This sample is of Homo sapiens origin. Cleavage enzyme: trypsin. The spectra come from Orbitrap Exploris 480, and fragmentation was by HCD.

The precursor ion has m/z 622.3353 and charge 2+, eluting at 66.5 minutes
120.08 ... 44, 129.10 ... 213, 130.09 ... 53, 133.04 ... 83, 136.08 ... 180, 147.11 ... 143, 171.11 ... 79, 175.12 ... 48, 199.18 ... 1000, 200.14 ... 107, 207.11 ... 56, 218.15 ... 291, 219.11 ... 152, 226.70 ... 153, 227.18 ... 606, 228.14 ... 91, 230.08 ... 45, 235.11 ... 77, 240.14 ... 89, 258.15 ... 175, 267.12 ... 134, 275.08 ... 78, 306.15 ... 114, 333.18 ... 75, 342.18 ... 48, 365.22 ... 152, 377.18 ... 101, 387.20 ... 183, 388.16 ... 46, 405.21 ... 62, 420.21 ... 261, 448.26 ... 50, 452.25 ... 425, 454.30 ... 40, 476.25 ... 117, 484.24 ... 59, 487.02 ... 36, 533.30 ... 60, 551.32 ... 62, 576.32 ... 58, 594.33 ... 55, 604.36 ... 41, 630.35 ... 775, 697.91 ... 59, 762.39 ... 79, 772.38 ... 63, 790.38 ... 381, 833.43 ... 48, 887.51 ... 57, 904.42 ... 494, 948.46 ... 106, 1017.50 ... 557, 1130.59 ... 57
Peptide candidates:
1. LLLNC(cam)PLSGEK | probable
Molecular formula: C54H94N14O17S
Calculated mass: 1242.6642 Da
Mass error: -6.6 ppm
Bond coverage: 9 of 10
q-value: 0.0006
Protein match: Unhealthy ribosome biogenesis protein 2 homolog (URB2, Q14146)
Protein's organism: Homo sapiens
Matched peaks:
120.08 ... 44 <none>, 129.10 ... 213 <y1-H2O>, 130.09 ... 53 <y1-NH3>, 133.04 ... 83 <Imm-C(cam)>, 136.08 ... 180 <none>, 147.11 ... 143 <y1>, 171.11 ... 79 <none>, 175.12 ... 48 <none>, 199.18 ... 1000 <a2>, 200.14 ... 107 <LN-CO internal>, 207.11 ... 56 <none>, 218.15 ... 291 <none>, 219.11 ... 152 <none>, 226.70 ... 153 <none>, 227.18 ... 606 <b2>, 228.14 ... 91 <LN internal>, 230.08 ... 45 <none>, 235.11 ... 77 <none>, 240.14 ... 89 <none>, 258.15 ... 175 <y2-H2O>, 267.12 ... 134 <none>, 275.08 ... 78 <NC(cam) internal>, 306.15 ... 114 <none>, 333.18 ... 75 <y3>, 342.18 ... 48 <none>, 365.22 ... 152 <none>, 377.18 ... 101 <none>, 387.20 ... 183 <none>, 388.16 ... 46 <none>, 405.21 ... 62 <none>, 420.21 ... 261 <y4>, 448.26 ... 50 <none>, 452.25 ... 425 <none>, 454.30 ... 40 <b4>, 476.25 ... 117 <none>, 484.24 ... 59 <none>, 487.02 ... 36 <none>, 533.30 ... 60 <y5>, 551.32 ... 62 <none>, 576.32 ... 58 <none>, 594.33 ... 55 <none>, 604.36 ... 41 <none>, 630.35 ... 775 <y6>, 697.91 ... 59 <none>, 762.39 ... 79 <none>, 772.38 ... 63 <y7-H2O>, 790.38 ... 381 <y7>, 833.43 ... 48 <none>, 887.51 ... 57 <none>, 904.42 ... 494 <y8>, 948.46 ... 106 <none>, 1017.50 ... 557 <y9>, 1130.59 ... 57 <y10>
Probably mixed in: YMDAWNTVSR/2 at m/z 621.78, with y1 175.12, y5 576.32, y6 762.39, y7 833.43, y8 948.46